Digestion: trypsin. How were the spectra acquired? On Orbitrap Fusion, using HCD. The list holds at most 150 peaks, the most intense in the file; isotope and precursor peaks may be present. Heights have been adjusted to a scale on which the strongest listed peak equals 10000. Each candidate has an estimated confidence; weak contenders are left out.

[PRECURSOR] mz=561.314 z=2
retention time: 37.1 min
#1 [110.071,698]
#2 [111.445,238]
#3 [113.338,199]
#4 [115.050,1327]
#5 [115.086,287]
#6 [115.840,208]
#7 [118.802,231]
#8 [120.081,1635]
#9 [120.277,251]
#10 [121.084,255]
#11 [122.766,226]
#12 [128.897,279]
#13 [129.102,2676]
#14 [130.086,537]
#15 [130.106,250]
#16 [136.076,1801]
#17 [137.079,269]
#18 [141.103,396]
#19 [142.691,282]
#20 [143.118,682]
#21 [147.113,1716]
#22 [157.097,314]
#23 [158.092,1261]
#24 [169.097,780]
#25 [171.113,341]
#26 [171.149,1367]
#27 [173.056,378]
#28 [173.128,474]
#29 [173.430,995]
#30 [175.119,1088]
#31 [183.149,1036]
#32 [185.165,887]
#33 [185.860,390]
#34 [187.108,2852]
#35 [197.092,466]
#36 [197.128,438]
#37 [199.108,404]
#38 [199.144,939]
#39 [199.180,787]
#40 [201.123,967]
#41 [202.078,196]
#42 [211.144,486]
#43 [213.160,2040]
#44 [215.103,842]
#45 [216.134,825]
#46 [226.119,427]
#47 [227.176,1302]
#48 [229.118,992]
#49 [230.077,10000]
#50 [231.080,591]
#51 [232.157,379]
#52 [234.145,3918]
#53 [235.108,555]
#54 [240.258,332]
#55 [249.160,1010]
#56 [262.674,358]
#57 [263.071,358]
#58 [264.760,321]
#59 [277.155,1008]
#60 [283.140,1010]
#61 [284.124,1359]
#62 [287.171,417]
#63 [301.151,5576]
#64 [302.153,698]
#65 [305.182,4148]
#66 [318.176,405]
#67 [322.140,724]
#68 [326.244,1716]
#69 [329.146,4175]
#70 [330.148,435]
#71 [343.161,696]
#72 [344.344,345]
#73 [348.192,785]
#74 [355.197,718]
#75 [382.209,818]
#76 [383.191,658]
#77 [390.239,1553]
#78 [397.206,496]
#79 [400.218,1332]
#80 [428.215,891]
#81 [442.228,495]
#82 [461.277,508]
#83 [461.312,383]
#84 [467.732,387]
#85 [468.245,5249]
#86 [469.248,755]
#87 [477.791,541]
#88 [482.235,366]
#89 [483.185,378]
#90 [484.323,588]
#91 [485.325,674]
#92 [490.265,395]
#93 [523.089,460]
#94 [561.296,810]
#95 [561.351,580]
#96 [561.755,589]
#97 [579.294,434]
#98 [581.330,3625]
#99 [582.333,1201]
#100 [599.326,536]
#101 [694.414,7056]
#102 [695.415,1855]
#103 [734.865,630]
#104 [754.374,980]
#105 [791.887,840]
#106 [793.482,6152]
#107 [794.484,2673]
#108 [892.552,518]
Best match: GGDVVLLYASK
Confidence in the match: 0.99
Lower-ranked matches: -
Modified residues: none; Elemental formula: C51H84N12O16; Intensity explained: 72%; Cleavages seen: 9 of 10; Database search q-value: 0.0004; Neutral mass: 1120.613 Da; Order not fixed by the main ion series: none
Ions assigned:
b2	115.05
y1-18	129.10
y1-17	130.09
y1-18 isotope	130.11
Imm-Y	136.08
Imm-Y isotope	137.08
y1	147.11
internal VV-28	171.15
internal GD	173.06
internal VL-28	185.17
internal DV-28	187.11
internal VV	199.14
internal LL-28	199.18
internal VL	213.16
internal DV	215.10
y2-18	216.13
internal LL	227.18
b3	230.08
b3 isotope	231.08
y2	234.15
internal YA	235.11
internal LY-28	249.16
internal LY	277.16
y3-18	287.17
a4	301.15
a4 isotope	302.15
y3	305.18
internal YAS	322.14
internal VLL	326.24
b4	329.15
b4 isotope	330.15
internal LYA	348.19
internal LLY	390.24
a5	400.22
b5	428.22
internal LLYA	461.28
y4	468.25
y4 isotope	469.25
y5	581.33
y5 isotope	582.33
y6	694.41
y6 isotope	695.42
y7	793.48
y7 isotope	794.48
y8	892.55